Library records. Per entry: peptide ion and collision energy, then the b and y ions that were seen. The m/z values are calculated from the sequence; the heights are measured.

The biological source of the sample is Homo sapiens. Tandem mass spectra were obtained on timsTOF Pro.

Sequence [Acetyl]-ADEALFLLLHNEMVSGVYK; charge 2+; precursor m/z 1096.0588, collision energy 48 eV
1502.804; 0.203 [y13]
1163.551; 0.139 [y10]
1026.492; 0.374 [y9]
915.482; 0.418 [b8]
912.450; 0.266 [y8]
802.398; 0.620 [b7]
689.314; 0.310 [b6]
652.366; 0.240 [y6]
553.298; 0.481 [y5]
542.246; 0.626 [b5]
466.266; 0.418 [y4]
429.162; 1.000 [b4]
310.176; 0.139 [y2]

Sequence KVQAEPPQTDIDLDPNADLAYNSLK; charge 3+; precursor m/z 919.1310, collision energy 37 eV
1205.616; 0.535 [y11]
1108.563; 0.298 [y10]
1094.548; 0.465 [b10]
994.520; 0.298 [y9]
923.483; 0.553 [y8]
775.888; 0.597 [b14^2]
774.881; 1.000 [y14^2]
695.372; 0.316 [y6]
603.312; 0.465 [y11^2]
556.309; 1.000 [b5]

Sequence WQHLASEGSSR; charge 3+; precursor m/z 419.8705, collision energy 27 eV
806.400; 0.493 [y8]
723.357; 0.293 [b6]
693.316; 0.946 [y7]
622.279; 0.600 [y6]
565.288; 0.581 [b4]
536.263; 0.112 [y10^2]
535.247; 1.000 [y5]
452.204; 0.380 [b3]
406.204; 0.693 [y4]
362.182; 0.332 [b6^2]
262.151; 0.907 [y2]

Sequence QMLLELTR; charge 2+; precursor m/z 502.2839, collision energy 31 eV
875.502; 0.396 [y7]
744.461; 0.875 [y6]
631.377; 1.000 [y5]
518.293; 0.422 [y4]
389.251; 0.484 [y3]

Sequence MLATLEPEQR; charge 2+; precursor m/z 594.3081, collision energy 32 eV
1056.568; 0.160 [y9]
943.484; 1.000 [y8]
872.447; 0.596 [y7]
771.400; 0.290 [y6]
756.396; 0.076 [b7]
659.343; 0.130 [b6]
658.315; 0.573 [y5]
530.301; 0.014 [b5]
529.273; 0.957 [y4]
432.220; 0.142 [y3]
417.217; 0.153 [b4]
316.169; 0.126 [b3]
303.178; 0.133 [y2]
245.132; 0.123 [b2]

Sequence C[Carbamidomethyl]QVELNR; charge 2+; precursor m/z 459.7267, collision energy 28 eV
758.416; 0.337 [y6]
630.357; 1.000 [y5]
531.289; 0.391 [y4]
402.246; 0.243 [y3]
388.165; 0.218 [b3]
289.096; 0.391 [b2]

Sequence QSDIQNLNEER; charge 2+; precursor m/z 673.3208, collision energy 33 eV
1217.576; 0.436 [y10]
1130.544; 0.576 [y9]
1042.480; 0.314 [b9]
1015.517; 0.140 [y8]
902.433; 0.459 [y7]
799.394; 0.349 [b7]
774.374; 0.570 [y6]
660.331; 1.000 [y5]
547.247; 0.285 [y4]
444.209; 0.704 [b4]
433.204; 0.483 [y3]
331.125; 0.954 [b3]
304.162; 0.593 [y2]

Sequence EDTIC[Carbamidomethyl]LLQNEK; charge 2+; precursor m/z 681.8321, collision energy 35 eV
1233.614; 0.412 [y10]
1118.587; 0.330 [y9]
1017.540; 0.659 [y8]
973.466; 0.302 [b8]
904.456; 0.945 [y7]
744.425; 0.874 [y6]
732.323; 0.231 [b6]
631.341; 1.000 [y5]
518.257; 0.428 [y4]
459.209; 0.583 [b4]
390.198; 0.049 [y3]
346.124; 0.505 [b3]
245.077; 0.599 [b2]

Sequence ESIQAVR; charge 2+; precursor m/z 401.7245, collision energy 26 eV
673.399; 0.344 [y6]
628.330; 0.422 [b6]
586.367; 0.300 [y5]
529.262; 0.567 [b5]
473.283; 1.000 [y4]
345.224; 0.678 [y3]
330.166; 0.500 [b3]
274.187; 0.583 [y2]

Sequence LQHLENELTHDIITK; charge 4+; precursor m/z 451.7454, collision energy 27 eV
1312.674; 0.197 [y11]
1183.632; 0.203 [y10]
1078.553; 0.234 [b9]
1069.589; 0.554 [y9]
940.546; 0.188 [y8]
864.421; 0.461 [b7]
827.462; 0.671 [y7]
781.912; 0.065 [y13^2]
735.378; 0.071 [b6]
726.414; 1.000 [y6]
722.365; 0.369 [b12^2]
713.383; 0.314 [y12^2]
665.823; 0.594 [b11^2]
656.841; 0.320 [y11^2]
621.336; 0.846 [b5]
608.309; 0.172 [b10^2]
592.320; 0.246 [y10^2]
589.356; 0.905 [y5]
535.298; 0.246 [y9^2]
492.293; 0.603 [b4]
489.256; 0.443 [b8^2]
474.329; 0.646 [y4]
470.777; 0.095 [y8^2]
414.235; 0.348 [y7^2]
379.209; 0.175 [b3]
363.711; 0.825 [y6^2]
361.245; 0.652 [y3]
248.160; 0.566 [y2]
242.150; 0.188 [b2]

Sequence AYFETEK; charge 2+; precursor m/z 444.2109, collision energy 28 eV
816.377; 0.290 [y6]
653.314; 0.320 [y5]
506.246; 0.609 [y4]
377.203; 0.325 [y3]
276.155; 0.911 [y2]
235.108; 1.000 [b2]

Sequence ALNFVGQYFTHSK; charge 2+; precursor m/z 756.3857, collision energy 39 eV
1365.659; 0.264 [b12]
1066.532; 0.558 [y9]
967.463; 0.552 [y8]
910.442; 0.351 [y7]
782.383; 0.506 [y6]
619.320; 0.385 [y5]
602.330; 0.437 [b6]
545.308; 1.000 [b5]
472.251; 0.419 [y4]
446.240; 0.144 [b4]
371.204; 0.546 [y3]
299.171; 0.408 [b3]

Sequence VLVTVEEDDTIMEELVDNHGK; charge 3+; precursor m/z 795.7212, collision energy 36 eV
1284.625; 0.436 [y11]
1171.541; 0.128 [y10]
1143.544; 0.484 [y20^2]
1101.531; 0.495 [b10]
1087.002; 0.958 [y19^2]
1040.501; 0.521 [y9]
1037.468; 0.447 [y18^2]
1000.483; 0.569 [b9]
986.944; 0.612 [y17^2]
937.410; 0.447 [y16^2]
911.458; 0.261 [y8]
885.456; 0.399 [b8]
872.888; 0.489 [y15^2]
808.367; 0.675 [y14^2]
782.416; 0.303 [y7]
669.331; 0.681 [y6]
570.263; 0.532 [y5]
413.276; 0.340 [b4]
341.193; 1.000 [y3]
312.228; 0.505 [b3]
213.160; 0.660 [b2]
204.134; 0.394 [y2]